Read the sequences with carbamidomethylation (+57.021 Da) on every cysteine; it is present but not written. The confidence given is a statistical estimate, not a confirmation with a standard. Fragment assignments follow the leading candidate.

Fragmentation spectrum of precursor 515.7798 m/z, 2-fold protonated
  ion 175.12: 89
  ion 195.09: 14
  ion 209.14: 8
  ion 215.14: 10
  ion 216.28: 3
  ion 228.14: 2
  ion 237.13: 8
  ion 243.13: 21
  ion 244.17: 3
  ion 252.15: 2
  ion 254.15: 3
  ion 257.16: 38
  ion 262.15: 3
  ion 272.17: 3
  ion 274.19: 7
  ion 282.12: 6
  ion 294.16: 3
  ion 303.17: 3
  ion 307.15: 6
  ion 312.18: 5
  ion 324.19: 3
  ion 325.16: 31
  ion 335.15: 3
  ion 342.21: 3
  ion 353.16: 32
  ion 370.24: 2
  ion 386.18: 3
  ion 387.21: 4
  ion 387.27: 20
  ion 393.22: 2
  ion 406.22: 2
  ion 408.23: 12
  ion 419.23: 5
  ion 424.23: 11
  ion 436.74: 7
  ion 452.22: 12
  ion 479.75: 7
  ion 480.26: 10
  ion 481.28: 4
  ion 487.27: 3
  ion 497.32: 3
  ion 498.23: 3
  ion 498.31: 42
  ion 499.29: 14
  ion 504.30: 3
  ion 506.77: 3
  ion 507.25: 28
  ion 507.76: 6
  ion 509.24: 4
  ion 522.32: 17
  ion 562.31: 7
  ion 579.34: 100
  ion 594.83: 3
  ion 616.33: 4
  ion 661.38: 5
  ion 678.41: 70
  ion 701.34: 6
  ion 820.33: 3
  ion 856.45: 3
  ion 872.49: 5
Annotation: y1 +R (175.12); y2 +H (312.18); y4 +PL (522.32); y5 +G (579.34); y6 +V (678.41); y7++ +H (408.23); y8 +G (872.49); y8++ (436.74); y9++ +S (480.26); b4 (353.16); b5 +V (452.22); b6 +G (509.24); b9 +PLH (856.45); y5-NH3 (562.31); y6-NH3 (661.38); b4-H2O (335.15); a4 (325.16); a5 (424.23); precursor-H2O++ (506.77); int. GH (195.09); int. HV-CO (209.14); int. HV (237.13); int. VGP (254.15); int. SGH (282.12); int. GHV (294.16)
ID: ASGHVGPLHR [almost certain, 99%]
Elemental formula: C44H71N17O12; Calculated mass: 1029.5468 Da; Explained intensity: 63%; Order not shown by the fragments: P7-L8

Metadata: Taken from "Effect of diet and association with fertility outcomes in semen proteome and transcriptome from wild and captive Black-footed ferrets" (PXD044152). Species: Mustela nigripes. Protease for the digest: trypsin.